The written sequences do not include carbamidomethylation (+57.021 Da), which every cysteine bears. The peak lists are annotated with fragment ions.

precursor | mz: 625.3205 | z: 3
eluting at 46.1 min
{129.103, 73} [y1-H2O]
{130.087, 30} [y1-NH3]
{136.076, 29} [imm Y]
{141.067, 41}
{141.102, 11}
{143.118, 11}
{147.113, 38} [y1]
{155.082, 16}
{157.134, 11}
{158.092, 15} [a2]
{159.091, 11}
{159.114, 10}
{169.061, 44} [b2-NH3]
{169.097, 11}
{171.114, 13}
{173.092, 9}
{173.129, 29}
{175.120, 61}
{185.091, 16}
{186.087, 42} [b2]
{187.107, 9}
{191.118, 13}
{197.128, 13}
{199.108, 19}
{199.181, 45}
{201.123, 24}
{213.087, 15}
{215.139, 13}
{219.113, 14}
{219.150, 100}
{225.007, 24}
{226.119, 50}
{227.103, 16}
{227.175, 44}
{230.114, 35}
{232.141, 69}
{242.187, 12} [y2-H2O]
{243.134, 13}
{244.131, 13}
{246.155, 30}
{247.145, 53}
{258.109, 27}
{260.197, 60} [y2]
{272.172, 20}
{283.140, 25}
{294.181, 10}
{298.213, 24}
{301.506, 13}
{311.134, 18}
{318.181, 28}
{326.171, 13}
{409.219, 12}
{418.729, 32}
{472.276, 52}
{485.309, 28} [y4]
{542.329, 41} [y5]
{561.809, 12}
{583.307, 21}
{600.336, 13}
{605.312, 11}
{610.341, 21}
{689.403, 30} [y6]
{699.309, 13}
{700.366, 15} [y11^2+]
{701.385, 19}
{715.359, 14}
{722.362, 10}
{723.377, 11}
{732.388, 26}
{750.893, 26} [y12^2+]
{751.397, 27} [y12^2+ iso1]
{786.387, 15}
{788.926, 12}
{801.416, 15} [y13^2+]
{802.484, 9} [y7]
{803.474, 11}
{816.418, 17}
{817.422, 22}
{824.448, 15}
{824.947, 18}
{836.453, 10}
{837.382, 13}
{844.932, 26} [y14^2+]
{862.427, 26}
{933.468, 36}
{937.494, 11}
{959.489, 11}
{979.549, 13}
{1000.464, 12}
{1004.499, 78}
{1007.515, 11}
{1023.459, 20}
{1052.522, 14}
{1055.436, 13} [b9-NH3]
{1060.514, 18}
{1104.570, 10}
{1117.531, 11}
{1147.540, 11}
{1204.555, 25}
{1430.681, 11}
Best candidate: ANSTTYRYDLFGPQLK, 0.99
Formula: C85H128N22O26 | Precursor error: +1.4 ppm | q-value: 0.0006 | Precursor neutral mass: 1872.940 Da

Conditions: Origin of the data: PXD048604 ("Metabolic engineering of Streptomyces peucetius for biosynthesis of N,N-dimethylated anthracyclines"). The biological material was derived from Streptomyces peucetius subsp. caesius. The peptides come from proteins digested with trypsin. MS/MS on Q Exactive HF, fragmentation by HCD.